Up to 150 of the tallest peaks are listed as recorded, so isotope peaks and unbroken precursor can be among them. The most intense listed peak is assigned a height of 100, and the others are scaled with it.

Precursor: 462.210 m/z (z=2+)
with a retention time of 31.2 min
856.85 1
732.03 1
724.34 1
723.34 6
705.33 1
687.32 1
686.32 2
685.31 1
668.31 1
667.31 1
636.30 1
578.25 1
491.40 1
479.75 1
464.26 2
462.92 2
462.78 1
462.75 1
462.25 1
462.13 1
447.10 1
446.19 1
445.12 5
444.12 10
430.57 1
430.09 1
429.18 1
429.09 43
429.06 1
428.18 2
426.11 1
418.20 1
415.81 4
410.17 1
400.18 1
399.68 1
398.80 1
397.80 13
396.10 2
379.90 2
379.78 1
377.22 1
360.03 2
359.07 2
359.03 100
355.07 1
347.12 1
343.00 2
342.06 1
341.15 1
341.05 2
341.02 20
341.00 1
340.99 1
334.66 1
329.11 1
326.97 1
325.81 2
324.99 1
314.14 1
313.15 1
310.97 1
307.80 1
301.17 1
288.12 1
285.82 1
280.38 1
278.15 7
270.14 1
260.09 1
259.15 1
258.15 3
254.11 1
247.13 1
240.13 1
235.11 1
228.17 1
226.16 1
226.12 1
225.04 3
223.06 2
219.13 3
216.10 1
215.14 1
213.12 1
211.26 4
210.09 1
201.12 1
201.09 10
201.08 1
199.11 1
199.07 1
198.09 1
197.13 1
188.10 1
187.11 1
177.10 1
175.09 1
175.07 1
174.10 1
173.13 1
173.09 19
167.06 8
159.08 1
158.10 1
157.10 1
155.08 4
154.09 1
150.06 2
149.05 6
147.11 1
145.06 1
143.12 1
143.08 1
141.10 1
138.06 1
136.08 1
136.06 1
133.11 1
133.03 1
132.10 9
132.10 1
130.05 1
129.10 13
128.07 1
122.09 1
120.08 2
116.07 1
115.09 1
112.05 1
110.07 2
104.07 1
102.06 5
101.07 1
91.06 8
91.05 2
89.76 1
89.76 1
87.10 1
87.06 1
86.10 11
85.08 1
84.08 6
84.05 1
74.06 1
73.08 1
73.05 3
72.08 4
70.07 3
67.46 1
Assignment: AESGDSVKM (0.90)
Share of listed intensity explained: 15%; Backbone bonds with an ion: 6 of 8; Protein: SR-related and CTD-associated factor 4 (SCAF4, O95104); Position in protein: 796-804; Taxon: Homo sapiens; Order taken from the database: A1-E2, G4-D5
Peak identities: 150.06 [y(1)+], 278.15 [y(2)+], 377.22 [y(3)+], 464.26 [y(4)+], 636.30 [y(6)+], 723.34 [y(7)+], 201.09 [b(2)+], 288.12 [b(3)+], 705.33 [y(7)-H2O+], 173.09 [a(2)+], 72.08 [Imm-V], 84.05 [Imm-E-H2O], 84.08 [Imm-K-NH3], 102.06 [Imm-E], 85.08 [Imm-K-NH3 M+1], 174.10 [a(2)+ M+1], 724.34 [y(7)+ M+1]

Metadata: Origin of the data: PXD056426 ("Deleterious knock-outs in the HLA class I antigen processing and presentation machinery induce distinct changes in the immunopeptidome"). The sample under study is from Homo sapiens. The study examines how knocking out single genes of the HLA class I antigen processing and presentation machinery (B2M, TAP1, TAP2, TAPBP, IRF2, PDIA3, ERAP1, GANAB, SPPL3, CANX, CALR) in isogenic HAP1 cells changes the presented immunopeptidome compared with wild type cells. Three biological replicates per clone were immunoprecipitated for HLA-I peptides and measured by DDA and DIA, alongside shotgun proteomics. Experimental condition: strain: HAP1; material: cultured cells; extract: HLA class I immunopeptides (W6/32 immunoprecipitation). The peptides went into the measurement without being digested by a protease. Instrument and fragmentation method: Q Exactive HF, HCD.